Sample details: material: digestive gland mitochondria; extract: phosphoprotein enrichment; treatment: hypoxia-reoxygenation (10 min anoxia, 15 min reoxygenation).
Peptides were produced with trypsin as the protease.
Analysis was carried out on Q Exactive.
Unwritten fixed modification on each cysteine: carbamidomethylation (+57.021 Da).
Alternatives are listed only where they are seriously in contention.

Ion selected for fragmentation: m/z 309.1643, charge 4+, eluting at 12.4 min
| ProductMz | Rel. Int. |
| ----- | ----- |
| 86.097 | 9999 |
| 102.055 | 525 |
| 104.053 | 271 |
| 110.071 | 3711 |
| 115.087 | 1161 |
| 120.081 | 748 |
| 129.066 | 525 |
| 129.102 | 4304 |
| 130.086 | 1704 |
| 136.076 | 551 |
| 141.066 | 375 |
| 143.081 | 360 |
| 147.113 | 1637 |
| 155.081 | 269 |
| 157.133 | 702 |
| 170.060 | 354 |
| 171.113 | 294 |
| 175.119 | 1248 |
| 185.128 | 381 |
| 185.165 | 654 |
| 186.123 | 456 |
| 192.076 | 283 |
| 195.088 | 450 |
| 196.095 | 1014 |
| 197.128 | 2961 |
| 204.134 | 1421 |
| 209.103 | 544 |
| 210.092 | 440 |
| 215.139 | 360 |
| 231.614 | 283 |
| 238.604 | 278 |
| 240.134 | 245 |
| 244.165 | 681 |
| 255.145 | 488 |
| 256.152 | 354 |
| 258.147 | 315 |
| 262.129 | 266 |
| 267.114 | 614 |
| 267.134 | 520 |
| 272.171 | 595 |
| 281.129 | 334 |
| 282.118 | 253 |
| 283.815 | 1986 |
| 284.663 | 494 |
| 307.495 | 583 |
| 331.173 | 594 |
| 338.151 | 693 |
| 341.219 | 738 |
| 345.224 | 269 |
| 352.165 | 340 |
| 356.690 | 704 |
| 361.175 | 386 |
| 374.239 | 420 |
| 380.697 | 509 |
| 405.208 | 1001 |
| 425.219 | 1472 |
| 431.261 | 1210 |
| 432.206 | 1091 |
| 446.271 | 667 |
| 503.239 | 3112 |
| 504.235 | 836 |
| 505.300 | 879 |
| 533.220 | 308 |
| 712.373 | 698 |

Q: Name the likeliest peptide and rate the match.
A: ELAAHGSHGGLGK 99%

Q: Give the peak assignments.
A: 147.113 y1 +K, 204.134 y2 +G, 374.239 y4 +GL, 431.261 y5 +G, 284.663 y6^2 +H, 712.373 y8 +GS, 356.690 y8^2, 425.219 y9^2 +H, 283.815 y9^3, 307.495 y10^3 +A, 331.173 y11^3 +A, 129.102 y1-H2O, 130.086 y1-NH3, 186.123 y2-H2O, 102.055 a1, 215.139 a2, 115.087 internal AA-CO, 143.081 internal AA, 157.133 internal LA-CO, 171.113 internal GL, 185.128 internal LA, 195.088 internal HG, 209.103 internal AH, 282.118 internal HGS, 86.097 immonium L/I, 110.071 immonium H